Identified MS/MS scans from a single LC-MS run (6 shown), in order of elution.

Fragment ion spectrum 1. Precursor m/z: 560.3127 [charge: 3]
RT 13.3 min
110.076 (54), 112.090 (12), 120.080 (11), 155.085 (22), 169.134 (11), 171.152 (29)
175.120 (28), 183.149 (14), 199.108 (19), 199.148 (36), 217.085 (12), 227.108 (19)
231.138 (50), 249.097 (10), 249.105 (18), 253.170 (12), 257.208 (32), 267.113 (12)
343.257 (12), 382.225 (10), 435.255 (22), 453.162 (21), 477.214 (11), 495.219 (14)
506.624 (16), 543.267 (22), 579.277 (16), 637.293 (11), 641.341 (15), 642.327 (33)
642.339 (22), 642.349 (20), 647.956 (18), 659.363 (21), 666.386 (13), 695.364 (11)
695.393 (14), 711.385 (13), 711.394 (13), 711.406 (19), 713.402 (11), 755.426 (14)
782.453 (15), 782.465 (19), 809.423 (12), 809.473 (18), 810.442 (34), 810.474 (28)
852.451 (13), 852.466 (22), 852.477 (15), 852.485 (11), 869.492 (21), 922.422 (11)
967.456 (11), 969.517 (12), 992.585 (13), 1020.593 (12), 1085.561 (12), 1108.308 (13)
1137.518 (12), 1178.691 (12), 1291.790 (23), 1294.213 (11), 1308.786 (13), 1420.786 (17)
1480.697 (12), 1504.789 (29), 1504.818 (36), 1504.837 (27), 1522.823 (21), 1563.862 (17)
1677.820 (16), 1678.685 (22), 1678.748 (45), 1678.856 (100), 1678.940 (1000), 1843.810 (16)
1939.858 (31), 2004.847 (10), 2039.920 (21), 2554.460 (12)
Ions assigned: 175.120 [y1 +R] | 659.363 [y5] | 869.492 [y7 +PL] | 435.255 [y7 2+] | 1308.786 [y11] | 711.385 [b7] | 810.442 [b8 +V] | 1020.593 [b10 +PL] | 695.393 [b13 2+ +VNR] | 1504.818 [b14 +D] | 543.267 [y4-NH3] | 641.341 [y5-H2O] | 642.327 [y5-NH3] | 755.426 [y6-NH3] | 852.466 [y7-NH3] | 1178.691 [y10-NH3] | 1291.790 [y11-NH3] | 1420.786 [y12-NH3] | 782.453 [a8] | 992.585 [a10] | 1678.940 [parent] | 112.090 [R-NH3 immonium]
First choice: SGPEIRAVPLVNRDR - 90%

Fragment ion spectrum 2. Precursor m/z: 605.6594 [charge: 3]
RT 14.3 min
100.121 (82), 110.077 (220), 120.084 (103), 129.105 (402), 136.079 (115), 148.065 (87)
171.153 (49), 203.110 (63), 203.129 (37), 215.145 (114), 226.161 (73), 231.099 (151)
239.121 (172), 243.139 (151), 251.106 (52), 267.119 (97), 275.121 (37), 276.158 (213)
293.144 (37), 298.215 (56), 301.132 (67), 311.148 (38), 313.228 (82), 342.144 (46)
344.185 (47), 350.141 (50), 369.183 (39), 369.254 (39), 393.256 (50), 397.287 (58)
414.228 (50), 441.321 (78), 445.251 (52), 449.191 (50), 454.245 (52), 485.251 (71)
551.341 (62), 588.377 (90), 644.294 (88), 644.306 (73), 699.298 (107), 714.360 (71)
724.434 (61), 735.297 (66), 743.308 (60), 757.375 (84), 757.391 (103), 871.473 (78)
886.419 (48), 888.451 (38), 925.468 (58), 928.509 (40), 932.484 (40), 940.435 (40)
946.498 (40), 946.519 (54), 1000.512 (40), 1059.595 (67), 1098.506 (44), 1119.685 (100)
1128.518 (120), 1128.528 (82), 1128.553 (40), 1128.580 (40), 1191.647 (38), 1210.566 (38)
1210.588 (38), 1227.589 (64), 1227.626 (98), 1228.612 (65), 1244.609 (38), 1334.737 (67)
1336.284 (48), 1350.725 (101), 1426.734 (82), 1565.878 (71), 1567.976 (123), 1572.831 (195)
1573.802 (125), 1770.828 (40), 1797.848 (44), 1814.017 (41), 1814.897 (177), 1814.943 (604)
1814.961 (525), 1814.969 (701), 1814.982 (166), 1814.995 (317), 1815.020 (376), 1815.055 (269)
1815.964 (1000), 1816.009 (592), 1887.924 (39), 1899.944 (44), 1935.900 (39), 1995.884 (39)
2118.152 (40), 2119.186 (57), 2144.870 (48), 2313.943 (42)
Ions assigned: 148.065 [y1 +E] | 276.158 [y2 +K] | 588.377 [y5 +KAI] | 1334.737 [y11] | 1572.831 [y13 +TH] | 243.139 [b2 +IE] | 344.185 [b3 +T] | 644.306 [b5 +HY] | 757.391 [b6 +L] | 1000.512 [b8 +NE] | 1128.528 [b9 +Q] | 1227.589 [b10 +V] | 1426.734 [b12 +KA] | 1210.566 [b10-NH3] | 215.145 [a2] | 1814.969 [parent] | 1228.612 [b10 M+1]
First choice: IETHYLNEQVKAIKE - 90%

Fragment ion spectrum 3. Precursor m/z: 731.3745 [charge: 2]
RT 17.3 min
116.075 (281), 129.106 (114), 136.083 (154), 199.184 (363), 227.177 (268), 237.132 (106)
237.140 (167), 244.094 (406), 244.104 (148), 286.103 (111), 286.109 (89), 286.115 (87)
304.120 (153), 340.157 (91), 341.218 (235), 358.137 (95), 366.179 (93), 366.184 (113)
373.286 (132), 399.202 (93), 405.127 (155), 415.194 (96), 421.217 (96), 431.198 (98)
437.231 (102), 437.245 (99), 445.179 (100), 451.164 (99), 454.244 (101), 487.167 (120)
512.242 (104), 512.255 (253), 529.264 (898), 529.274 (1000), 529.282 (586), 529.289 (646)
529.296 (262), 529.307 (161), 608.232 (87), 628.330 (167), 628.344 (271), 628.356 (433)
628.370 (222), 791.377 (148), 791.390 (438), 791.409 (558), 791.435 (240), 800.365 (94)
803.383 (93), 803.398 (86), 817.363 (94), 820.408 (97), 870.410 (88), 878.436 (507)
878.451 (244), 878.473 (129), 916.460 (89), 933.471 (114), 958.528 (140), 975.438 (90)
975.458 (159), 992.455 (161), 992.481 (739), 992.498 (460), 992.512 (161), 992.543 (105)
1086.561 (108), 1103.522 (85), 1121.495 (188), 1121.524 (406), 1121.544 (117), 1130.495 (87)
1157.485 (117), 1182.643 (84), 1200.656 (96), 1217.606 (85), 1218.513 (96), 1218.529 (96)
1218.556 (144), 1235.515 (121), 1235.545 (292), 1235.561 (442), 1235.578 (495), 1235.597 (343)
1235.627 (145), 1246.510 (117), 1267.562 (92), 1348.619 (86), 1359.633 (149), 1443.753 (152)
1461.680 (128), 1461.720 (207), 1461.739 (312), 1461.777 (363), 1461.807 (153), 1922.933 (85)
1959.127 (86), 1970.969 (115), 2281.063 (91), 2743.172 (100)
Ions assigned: 529.274 [y5] | 628.344 [y6 +V] | 791.409 [y7 +Y] | 878.436 [y8 +S] | 992.481 [y9 +N] | 1121.524 [y10 +E] | 1235.561 [y11 +N] | 227.177 [b2 +LL] | 341.218 [b3 +N] | 933.471 [b8] | 415.194 [y4-NH3] | 512.242 [y5-NH3] | 975.458 [y9-NH3] | 1103.522 [y10-H2O] | 1218.529 [y11-NH3] | 817.363 [b7-NH3] | 199.184 [a2] | 1461.739 [parent] | 358.137 [internal-NEN] | 454.244 [internal-PREA]
First choice: LLNENSYVPREAG - 99%

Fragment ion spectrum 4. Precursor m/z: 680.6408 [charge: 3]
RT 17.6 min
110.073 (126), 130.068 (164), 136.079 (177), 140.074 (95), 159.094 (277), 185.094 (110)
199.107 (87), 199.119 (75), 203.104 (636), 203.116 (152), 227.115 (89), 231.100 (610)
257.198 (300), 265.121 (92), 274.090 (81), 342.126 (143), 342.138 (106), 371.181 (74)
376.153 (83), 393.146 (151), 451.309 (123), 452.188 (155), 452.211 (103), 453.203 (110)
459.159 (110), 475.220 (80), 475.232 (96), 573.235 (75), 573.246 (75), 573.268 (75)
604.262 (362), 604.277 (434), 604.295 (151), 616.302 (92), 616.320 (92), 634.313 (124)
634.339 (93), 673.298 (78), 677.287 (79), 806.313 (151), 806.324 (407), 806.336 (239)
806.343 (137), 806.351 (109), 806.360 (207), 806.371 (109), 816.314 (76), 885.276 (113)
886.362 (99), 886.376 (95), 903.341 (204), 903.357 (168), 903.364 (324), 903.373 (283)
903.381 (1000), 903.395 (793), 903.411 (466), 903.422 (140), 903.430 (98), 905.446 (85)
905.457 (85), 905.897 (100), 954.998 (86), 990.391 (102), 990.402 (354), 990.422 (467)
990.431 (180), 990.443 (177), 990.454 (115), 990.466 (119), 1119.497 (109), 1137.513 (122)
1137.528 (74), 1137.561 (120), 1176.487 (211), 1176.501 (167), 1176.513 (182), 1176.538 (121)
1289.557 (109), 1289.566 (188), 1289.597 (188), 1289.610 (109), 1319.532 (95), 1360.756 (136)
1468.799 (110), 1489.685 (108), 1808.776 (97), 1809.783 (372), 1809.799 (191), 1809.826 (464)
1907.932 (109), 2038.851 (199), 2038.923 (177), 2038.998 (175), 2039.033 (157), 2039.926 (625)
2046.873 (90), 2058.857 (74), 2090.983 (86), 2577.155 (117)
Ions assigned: 475.220 [y4] | 604.262 [y5 +E] | 806.324 [y7 +SD] | 903.381 [y8 +P] | 452.188 [y8 2+] | 990.422 [y9 +S] | 1176.487 [y10 +W] | 1289.566 [y11 +L] | 1809.799 [y15] | 231.100 [b2 +TE] | 376.153 [b6 2+] | 1137.528 [b9 +LWS] | 886.362 [y8-NH3] | 1119.497 [b9-H2O] | 203.104 [a2] | 159.094 [W immonium]
First choice: TENDYKLWSPSDERGNE - 99%

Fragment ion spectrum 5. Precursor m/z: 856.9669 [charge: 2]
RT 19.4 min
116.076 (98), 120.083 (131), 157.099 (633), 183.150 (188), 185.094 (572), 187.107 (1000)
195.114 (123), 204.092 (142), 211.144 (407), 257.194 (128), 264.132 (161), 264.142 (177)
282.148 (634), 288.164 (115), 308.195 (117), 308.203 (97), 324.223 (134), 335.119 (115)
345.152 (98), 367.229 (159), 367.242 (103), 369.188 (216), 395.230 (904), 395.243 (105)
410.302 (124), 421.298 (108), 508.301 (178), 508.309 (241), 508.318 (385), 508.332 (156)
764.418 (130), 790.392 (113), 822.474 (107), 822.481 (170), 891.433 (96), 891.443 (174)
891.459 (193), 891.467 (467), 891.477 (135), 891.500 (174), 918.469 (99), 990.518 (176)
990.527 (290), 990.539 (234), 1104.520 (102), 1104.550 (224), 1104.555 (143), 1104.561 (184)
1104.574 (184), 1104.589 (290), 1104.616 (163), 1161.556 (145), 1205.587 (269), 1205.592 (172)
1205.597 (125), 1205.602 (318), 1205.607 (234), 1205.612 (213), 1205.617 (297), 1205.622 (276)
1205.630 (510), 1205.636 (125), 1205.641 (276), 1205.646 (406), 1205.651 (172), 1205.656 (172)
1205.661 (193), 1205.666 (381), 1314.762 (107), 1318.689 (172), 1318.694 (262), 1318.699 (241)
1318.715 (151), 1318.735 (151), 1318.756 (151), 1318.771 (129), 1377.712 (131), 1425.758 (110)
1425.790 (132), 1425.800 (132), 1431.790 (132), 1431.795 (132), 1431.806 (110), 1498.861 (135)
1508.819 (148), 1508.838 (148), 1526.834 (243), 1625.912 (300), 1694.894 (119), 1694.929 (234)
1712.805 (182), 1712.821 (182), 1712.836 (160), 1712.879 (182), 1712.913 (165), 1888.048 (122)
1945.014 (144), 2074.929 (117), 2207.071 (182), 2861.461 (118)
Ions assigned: 187.107 [y2 +PA] | 288.164 [y3 +T] | 790.392 [y8] | 891.459 [y9 +T] | 990.518 [y10 +V] | 1104.561 [y11 +N] | 1205.612 [y12 +T] | 1318.694 [y13 +I] | 1431.790 [y14 +L] | 1625.912 [y16 +PP] | 185.094 [b2 +SP] | 282.148 [b3 +P] | 395.230 [b4 +L] | 508.309 [b5 +I] | 822.474 [b8 +TNV] | 1425.758 [b14] | 1526.834 [b15 +T] | 264.132 [b3-H2O] | 1508.819 [b15-H2O] | 157.099 [a2] | 367.229 [a4] | 1712.913 [parent] | 308.195 [internal-PPL]
First choice: SPPLITNVTTRSSATPA - 99%

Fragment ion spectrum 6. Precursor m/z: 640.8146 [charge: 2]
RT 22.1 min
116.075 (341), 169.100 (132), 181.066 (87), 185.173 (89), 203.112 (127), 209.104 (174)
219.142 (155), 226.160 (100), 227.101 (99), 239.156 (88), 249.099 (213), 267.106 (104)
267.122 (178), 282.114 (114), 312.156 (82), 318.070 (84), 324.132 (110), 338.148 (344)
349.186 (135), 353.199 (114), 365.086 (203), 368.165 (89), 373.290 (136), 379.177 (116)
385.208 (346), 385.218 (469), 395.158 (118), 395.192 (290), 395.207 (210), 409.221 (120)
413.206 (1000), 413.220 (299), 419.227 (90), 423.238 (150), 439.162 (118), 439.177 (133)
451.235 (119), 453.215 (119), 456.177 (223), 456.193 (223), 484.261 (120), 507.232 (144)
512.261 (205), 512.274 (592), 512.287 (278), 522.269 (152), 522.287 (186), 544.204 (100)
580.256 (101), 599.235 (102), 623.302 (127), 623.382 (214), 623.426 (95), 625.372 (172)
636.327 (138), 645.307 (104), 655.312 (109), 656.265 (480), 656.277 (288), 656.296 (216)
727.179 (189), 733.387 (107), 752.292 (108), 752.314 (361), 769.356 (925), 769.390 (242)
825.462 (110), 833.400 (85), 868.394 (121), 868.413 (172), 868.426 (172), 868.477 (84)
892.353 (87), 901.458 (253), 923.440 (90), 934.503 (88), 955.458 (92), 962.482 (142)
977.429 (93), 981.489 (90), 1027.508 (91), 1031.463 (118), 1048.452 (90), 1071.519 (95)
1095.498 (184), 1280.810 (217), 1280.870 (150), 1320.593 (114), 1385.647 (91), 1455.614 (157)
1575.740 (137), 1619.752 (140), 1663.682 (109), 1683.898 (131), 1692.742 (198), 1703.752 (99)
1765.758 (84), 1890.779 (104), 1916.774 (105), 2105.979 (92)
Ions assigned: 456.177 [y4] | 656.265 [y6 +AE] | 769.356 [y7 +I] | 868.413 [y8 +V] | 981.489 [y9 +L] | 413.206 [b4] | 512.274 [b5 +V] | 625.372 [b6 +I] | 825.462 [b8 +AE] | 962.482 [b9 +H] | 439.162 [y4-NH3] | 752.314 [y7-NH3] | 181.066 [b2-H2O] | 282.114 [b3-H2O] | 395.192 [b4-H2O] | 385.208 [a4] | 934.503 [a9] | 338.148 [internal-AEH] | 451.235 [internal-IAEH]
First choice: [Gln->pyro-Glu]-QSTLVIAEHAND - 99%

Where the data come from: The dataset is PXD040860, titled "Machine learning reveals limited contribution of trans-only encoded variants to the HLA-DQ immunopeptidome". The biological source of the sample is Homo sapiens. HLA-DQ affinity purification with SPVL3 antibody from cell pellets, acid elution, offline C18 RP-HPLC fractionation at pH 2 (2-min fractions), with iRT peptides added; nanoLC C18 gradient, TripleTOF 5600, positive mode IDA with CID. No enzymatic digestion preceded the measurement of these peptides. Measurements were performed with TripleTOF 5600 as the instrument.